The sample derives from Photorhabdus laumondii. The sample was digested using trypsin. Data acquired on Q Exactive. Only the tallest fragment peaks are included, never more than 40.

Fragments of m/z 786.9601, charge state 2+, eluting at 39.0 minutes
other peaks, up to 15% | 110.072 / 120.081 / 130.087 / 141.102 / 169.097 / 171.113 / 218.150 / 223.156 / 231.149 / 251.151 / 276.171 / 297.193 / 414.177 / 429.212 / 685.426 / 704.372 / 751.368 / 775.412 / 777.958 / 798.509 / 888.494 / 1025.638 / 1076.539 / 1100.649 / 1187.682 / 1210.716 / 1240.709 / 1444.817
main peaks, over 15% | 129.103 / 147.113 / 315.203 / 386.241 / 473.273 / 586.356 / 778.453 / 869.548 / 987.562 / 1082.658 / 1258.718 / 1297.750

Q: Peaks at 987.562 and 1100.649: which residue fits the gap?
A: The spacing comes out at 113.087. That corresponds to leucine or isoleucine (L/I), residue mass 113.084.

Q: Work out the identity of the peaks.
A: 147.113: y1 | 218.150: y2 | 315.203: y3 | 386.241: y4 | 473.273: y5 | 586.356: y6 | 685.426: y7 | 798.509: y8 | 869.548: y9 | 1025.638: y11 | 1082.658: y12 | 1210.716: y13 | 1297.750: y14 | 1444.817: y15 | 276.171: b2 | 704.372: b7 | 775.412: b8 | 888.494: b9 | 987.562: b10 | 1100.649: b11 | 1187.682: b12 | 1258.718: b13 | 129.103: y1-H2O | 130.087: y1-NH3 | 297.193: y3-H2O | 1240.709: b13-H2O | 777.958: parent-H2O++ | 778.453: parent-NH3++ | 141.102: int. AP-CO | 169.097: int. AP | 171.113: int. VA | 120.081: imm(F)

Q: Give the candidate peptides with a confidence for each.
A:
1. KFSQGGVALVLSAPAK (0.99)